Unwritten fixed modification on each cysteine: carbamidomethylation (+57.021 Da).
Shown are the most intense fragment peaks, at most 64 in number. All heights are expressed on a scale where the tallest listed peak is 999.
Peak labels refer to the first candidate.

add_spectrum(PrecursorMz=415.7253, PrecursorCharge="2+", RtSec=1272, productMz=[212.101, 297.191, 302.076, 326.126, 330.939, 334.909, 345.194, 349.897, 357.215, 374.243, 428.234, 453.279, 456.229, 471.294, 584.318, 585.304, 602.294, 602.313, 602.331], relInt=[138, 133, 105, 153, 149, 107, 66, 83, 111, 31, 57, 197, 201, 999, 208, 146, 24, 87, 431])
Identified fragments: y3+ +NIK 374.243, y4+ +P 471.294, y5+ +M 602.331, y3-NH3+ 357.215, y4-H2O+ 453.279, y5-NH3+ 585.304, PN internal 212.101, MPNI internal 456.229
Peptide matches:
1) EVMPNIK, 95%
Monoisotopic mass: 829.4368 Da
Mass error: -0.9 ppm
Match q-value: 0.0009
Source protein: ABC transporter, periplasmic substrate-binding protein, hypothetical (BruAb1_2028, Q57AK5)
Protein positions: 153-159
Taxon: Brucella abortus
Observed mass: 829.436 Da

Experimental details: The biological source of the sample is Brucella abortus. The sample: material: cell lysate; extract: Strep-tag affinity pull-down of MpcA (MagStrep XT beads). Proteins were cut into peptides with trypsin. The data come from timsTOF Pro.